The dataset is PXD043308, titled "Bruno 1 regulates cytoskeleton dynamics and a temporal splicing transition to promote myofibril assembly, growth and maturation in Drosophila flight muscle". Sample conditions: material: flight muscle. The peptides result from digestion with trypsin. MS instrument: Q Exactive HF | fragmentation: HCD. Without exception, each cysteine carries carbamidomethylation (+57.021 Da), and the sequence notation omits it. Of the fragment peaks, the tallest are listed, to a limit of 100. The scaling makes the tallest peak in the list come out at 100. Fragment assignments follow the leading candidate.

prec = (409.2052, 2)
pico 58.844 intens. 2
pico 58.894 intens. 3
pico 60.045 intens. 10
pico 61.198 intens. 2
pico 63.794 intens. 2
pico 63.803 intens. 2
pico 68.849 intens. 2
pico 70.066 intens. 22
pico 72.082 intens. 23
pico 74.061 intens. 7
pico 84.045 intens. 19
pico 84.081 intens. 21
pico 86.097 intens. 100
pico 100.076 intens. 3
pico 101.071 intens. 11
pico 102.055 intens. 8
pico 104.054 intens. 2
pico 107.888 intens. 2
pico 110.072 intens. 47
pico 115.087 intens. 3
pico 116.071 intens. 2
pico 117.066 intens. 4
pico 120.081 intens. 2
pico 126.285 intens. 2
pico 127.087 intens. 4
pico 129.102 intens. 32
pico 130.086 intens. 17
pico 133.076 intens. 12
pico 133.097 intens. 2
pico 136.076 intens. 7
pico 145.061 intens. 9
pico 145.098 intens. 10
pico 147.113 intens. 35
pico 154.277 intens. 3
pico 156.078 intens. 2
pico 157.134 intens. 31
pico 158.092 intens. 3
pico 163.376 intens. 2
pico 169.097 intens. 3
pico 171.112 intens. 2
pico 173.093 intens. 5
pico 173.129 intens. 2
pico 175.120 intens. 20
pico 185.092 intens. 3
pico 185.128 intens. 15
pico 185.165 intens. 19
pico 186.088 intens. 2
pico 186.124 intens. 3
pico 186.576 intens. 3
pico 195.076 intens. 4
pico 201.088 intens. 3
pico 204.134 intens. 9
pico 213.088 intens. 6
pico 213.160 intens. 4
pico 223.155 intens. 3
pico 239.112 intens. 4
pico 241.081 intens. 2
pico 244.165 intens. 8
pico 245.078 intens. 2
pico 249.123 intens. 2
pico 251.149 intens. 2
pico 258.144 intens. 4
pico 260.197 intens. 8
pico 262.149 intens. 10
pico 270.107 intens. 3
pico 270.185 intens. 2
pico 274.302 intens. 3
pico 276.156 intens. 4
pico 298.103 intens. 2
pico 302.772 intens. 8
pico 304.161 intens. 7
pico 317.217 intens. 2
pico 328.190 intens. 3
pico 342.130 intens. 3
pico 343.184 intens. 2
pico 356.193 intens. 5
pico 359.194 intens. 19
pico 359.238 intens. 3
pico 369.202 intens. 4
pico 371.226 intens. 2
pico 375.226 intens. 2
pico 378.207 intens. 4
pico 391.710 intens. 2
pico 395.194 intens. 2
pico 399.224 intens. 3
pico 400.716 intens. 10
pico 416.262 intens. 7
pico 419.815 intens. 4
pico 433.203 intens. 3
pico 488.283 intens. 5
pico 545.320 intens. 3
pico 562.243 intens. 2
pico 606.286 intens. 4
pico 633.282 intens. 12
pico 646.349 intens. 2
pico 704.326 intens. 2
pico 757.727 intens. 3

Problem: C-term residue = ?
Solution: Arginine (R).

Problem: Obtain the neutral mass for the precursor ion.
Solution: With 1.00728 as the proton mass, (m/z − 1.00728) × 2 = 816.396 Da.

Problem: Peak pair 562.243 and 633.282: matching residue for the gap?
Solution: They sit 71.039 apart, and that matches alanine (A) (residue mass 71.037).

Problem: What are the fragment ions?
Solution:
ion	m/z
y1 +R	175.120
y2 +E	304.161
y3 +E	433.203
y4 +E	562.243
y5 +A	633.282
y6 +A	704.326
b2 +LA	185.128
y1-NH3	158.092
a2	157.134
Imm-E-H2O	84.045
Imm-L/I	86.097
Imm-E	102.055

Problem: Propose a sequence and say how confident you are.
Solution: LAAEEER, 99%

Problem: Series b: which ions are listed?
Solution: b2.

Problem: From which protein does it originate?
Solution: Zinc finger CCCH domain-containing protein 15 homolog (CG8635, Q7JWR9), residues 260 to 266.

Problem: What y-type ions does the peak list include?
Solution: y1, y2, y3, y4, y5 and y6.

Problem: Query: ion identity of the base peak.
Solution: m/z 86.097 is due to Imm-L/I, that is, the immonium ion of leucine or isoleucine.